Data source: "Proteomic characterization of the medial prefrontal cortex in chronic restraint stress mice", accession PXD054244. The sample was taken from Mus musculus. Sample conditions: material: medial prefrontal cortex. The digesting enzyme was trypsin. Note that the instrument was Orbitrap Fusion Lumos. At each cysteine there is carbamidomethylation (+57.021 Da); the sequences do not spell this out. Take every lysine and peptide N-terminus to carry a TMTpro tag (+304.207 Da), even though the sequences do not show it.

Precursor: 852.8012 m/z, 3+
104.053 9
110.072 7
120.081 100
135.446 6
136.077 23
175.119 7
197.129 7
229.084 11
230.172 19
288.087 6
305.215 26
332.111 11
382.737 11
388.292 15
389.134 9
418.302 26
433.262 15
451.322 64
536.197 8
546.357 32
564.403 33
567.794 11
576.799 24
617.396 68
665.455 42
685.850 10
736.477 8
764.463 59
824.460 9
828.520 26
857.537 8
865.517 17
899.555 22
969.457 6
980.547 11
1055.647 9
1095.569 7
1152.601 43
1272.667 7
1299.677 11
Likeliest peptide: LGAAFTDDGFAMGVAYTLK
Match confidence: 0.99
Molecular formula: C105[13C]14H184N22[15N]4O33S | Cleavages seen: 15 of 18 | Protein match: WASH complex subunit 4 (Washc4, Q3UMB9) | Position in protein: 1041-1059 | Protein's organism: Mus musculus | Precursor neutral mass: 2555.382 Da | Residues whose order the peaks leave open: G2-A3, A11-M12, G13-V14
Matched peaks:
* 120.081 = imm. F
* 617.396 = b(4)
* 451.322 = y(1)
* 764.463 = b(5)
* 1152.601 = b(9)
* 665.455 = y(3)
* 564.403 = y(2)
* 546.357 = b(3)
* 828.520 = y(4)
* 305.215 = tag ion
* 418.302 = b(1)
* 136.077 = imm. Y
* 899.555 = y(5)
* 865.517 = b(6)
* 980.547 = b(7)
* 1299.677 = b(10)
* 332.111 = int TDD
* 1055.647 = y(7)
* 389.134 = int TDDG
* 104.053 = imm. M
* 1095.569 = b(8)
* 288.087 = int DDG